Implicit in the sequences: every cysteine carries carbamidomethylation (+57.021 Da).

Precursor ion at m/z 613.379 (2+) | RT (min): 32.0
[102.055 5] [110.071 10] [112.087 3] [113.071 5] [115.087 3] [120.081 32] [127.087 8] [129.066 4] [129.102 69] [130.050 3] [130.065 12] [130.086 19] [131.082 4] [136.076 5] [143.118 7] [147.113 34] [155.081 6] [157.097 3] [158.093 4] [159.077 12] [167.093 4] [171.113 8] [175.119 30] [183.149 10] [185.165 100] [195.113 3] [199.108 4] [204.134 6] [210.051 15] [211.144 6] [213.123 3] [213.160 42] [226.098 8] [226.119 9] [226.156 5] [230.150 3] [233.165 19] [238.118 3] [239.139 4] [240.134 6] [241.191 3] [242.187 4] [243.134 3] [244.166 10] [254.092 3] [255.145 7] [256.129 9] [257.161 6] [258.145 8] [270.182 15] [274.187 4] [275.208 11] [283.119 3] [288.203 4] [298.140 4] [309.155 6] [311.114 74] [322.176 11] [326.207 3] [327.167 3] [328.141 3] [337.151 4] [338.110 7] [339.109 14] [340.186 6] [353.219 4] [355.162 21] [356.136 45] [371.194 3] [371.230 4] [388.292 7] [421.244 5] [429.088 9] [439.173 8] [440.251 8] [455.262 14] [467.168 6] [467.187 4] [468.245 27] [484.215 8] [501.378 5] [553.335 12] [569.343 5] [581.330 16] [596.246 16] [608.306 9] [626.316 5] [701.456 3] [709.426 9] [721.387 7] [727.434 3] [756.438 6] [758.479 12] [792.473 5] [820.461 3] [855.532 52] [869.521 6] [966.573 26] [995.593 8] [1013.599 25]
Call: LVGTPGAELLKK (firm, 99%)
Modifications: none | Molecular formula: C56H100N14O16 | Calculated mass: 1224.7442 Da | Share of listed intensity explained: 45% | Protein: Mitogen-activated protein kinase 14 (MAPK14, Q16539) | Taxon: Homo sapiens | Stretches of unproven order: L1-V2, A7-E8
Fragment assignments: {"y1": 147.113, "y2": 275.208, "y3": 388.292, "y4": 501.378, "y6": 701.456, "y7": 758.479, "y8": 855.532, "y10": 1013.599, "b2": 213.160, "b3": 270.182, "b4": 371.230, "y1-H2O": 129.102, "y1-NH3": 130.086, "y10-H2O": 995.593, "b4-H2O": 353.219, "b9-H2O": 820.461, "a2": 185.165, "a3": 242.187, "int. PGA": 226.119, "int. GTP-H2O": 238.118, "int. VGT-H2O": 240.134, "int. GTP": 256.129, "int. VGT": 258.145, "int. TPGA": 327.167, "int. PGAE": 355.162, "int. GAEL": 371.194, "int. PGAEL": 468.245, "int. PGAELL": 581.330, "Imm-E": 102.055}

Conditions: Species sampled: Homo sapiens. Sample details: clinical group: histologically normal; time: adult; material: monocytes; extract: SDS-PAGE gel protein fractionation; method: gel fractionation, LTQ Orbitrap Velos; fraction: 09. Digestion of the proteins employed trypsin. Fragmentation | HCD.